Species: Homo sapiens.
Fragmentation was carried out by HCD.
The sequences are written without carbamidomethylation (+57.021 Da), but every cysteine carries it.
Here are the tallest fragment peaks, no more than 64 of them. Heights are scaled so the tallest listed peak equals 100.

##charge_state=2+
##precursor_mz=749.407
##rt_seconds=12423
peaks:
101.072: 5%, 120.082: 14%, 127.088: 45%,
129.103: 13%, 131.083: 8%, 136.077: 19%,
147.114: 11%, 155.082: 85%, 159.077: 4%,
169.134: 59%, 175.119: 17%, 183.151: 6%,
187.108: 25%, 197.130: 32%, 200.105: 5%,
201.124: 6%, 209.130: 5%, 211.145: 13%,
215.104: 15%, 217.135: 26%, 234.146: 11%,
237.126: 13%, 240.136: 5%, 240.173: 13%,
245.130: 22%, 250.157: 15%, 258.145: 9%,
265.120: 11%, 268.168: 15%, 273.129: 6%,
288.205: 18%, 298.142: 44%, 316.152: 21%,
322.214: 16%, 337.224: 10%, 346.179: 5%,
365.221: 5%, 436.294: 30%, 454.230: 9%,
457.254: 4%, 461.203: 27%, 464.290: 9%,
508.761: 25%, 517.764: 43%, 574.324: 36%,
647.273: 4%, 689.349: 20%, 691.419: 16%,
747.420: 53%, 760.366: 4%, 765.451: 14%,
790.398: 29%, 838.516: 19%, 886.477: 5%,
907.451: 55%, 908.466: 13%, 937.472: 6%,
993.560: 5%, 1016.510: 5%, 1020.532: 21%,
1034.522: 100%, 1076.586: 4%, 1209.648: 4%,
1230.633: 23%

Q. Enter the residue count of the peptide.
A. It has 14 residues.

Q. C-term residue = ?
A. K (lysine).

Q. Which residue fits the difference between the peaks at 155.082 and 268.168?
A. Observed difference: 113.086. Matching residue: leucine or isoleucine (L/I). Residue mass: 113.084.

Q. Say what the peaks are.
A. 101.072 Imm-Q, 120.082 Imm-F, 127.088 a2, 129.103 y1-H2O, 147.114 y1, 155.082 b2, 169.134 int(PV-CO), 183.151 int(PL-CO), 197.130 int(PV), 211.145 int(PL), 217.135 int(PF-CO), 240.173 a3, 245.130 int(PF), 250.157 b3-H2O, 258.145 y2-NH3, 268.168 b3, 337.224 a4, 346.179 int(PFT), 365.221 b4, 436.294 a5, 461.203 int(PFTN[Deamidated]), 464.290 b5, 508.761 y9-H2O++, 517.764 y9++, 574.324 y5, 647.273 int(PFTN[Deamidated]GE), 689.349 y6, 790.398 y7, 937.472 y8, 1016.510 y9-H2O, 1034.522 y9, 1230.633 y11

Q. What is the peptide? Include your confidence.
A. GPLPVPFTN[Deamidated]GEIQK - near certain

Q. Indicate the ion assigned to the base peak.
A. That's y9 at m/z 1034.522, in other words the last 9 residues (PFTNGEIQK), charge 1+.